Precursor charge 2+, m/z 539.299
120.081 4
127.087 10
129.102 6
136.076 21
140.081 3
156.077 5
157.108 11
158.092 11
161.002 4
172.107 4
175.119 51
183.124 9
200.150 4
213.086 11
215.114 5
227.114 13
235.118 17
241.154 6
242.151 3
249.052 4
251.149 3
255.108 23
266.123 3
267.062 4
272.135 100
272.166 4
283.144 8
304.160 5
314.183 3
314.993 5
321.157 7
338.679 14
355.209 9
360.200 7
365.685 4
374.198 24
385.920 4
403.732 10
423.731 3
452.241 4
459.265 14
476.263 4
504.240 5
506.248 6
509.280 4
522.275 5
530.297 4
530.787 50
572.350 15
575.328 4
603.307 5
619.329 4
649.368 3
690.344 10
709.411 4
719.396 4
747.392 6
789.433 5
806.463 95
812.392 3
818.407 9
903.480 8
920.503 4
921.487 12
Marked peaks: 175.119 y1 +R, 459.265 y5, 572.350 y6 +L, 709.411 y7 +H, 355.209 y7++, 806.463 y8 +P, 403.732 y8++, 921.487 y9 +D, 272.135 b2 +RD, 506.248 b4 +PH, 619.329 b5 +L, 338.679 b6++ +G, 747.392 b7 +A, 374.198 b7++, 423.731 b8++ +V, 903.480 b9 +G, 452.241 b9++, 157.108 y1-H2O, 158.092 y1-NH3, 215.114 y2-NH3, 314.183 y3-NH3, 789.433 y8-NH3, 255.108 b2-NH3, 365.685 b7-NH3++, 719.396 a7, 530.297 parent-H2O++, 530.787 parent-NH3++, 213.086 int(DP), 235.118 int(PH), 242.151 int(LGA), 251.149 int(HL), 476.263 int(PHLGA), 575.328 int(PHLGAV)
Leading candidate: RDPHLGAVGR
Confidence: confident, 99%
Mods: none
Chemical formula: C45H76N18O13
Matched intensity: 74%
Bond coverage: 9 of 9
Source protein: RRM domain-containing protein (PTSG_00905, F2TXU0)
Position in protein: 224-233
Organism: Salpingoeca rosetta
Precursor neutral mass: 1076.583 Da

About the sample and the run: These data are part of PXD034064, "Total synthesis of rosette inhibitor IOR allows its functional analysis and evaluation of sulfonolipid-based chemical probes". The proteins had been digested by trypsin.